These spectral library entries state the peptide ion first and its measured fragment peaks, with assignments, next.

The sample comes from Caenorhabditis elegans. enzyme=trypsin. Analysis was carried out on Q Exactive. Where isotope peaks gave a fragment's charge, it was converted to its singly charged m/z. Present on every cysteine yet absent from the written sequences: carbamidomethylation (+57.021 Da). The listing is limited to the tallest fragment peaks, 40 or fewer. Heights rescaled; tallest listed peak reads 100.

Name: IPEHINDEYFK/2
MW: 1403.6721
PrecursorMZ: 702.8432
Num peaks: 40
147.113 21 y1
183.149 8 a2
199.108 6 internal-PE-CO
211.144 6 b2
223.156 2 internal-HI-CO
227.103 8 internal-PE
251.151 4 internal-HI
267.110 6 internal-EH
294.181 21 y2
364.161 8 internal-PEH
408.190 2
449.250 6 a4
457.243 6 y3
477.245 13 b4
562.335 3 a5
586.286 10 y4
589.270 2
590.331 2 b5
597.776 5 y9++
609.264 4
628.291 2
637.297 5 y10-H2O++
706.315 5 internal-PEHIND
772.321 3
815.355 18 y6
819.396 5 b7
835.357 7
928.441 25 y7
948.450 10 b8
998.418 11
1065.498 72 y8
1111.503 10 b9
1145.495 4
1176.526 4 y9-H2O
1194.547 11 y9
1195.536 7
1204.529 9
1291.579 7
1291.594 100 y10
1404.675 36 parent
Match confidence: almost certain

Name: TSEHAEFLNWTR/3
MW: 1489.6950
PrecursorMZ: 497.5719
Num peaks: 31
141.025 4
147.113 5
148.917 4
152.057 17
159.092 8 imm. W
169.133 7
173.128 100
175.119 17 y1
176.431 6
185.129 9
195.756 5
201.123 35
207.113 7
247.871 5
272.140 5
276.167 7 y2
324.282 5
419.820 6
439.030 5
441.447 6
455.184 9 b4
457.276 10
462.245 13 y3
576.288 73 y4
597.314 6
634.259 6
655.268 14 b6
794.436 34
802.334 7 b7
834.817 5
993.709 6
Match confidence: almost certain